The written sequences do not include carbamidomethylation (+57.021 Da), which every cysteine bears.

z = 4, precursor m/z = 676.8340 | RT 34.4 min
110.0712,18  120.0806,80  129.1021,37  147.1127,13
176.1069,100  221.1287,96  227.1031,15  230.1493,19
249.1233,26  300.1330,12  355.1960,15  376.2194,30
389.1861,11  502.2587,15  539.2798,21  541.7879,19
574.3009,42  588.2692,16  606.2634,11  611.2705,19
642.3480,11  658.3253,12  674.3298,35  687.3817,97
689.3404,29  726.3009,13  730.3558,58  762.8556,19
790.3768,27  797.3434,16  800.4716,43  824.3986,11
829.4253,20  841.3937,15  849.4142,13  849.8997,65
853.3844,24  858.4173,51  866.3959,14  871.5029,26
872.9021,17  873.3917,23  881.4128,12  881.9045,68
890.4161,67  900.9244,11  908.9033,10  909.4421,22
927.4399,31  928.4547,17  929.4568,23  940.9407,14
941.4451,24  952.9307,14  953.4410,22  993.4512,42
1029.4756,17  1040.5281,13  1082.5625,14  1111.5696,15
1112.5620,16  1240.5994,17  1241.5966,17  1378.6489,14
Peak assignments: no assignments
Best match: unidentified
Observed mass: 2703.307 Da

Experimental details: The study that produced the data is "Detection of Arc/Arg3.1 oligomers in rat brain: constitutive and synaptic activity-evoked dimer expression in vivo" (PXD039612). Species: Rattus norvegicus. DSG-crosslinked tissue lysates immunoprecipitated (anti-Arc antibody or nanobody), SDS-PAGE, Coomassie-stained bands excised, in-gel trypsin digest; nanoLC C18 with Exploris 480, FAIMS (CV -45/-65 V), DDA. Proteolytic enzyme: trypsin. Fragmentation was carried out by HCD, with Orbitrap Exploris 480 as the instrument.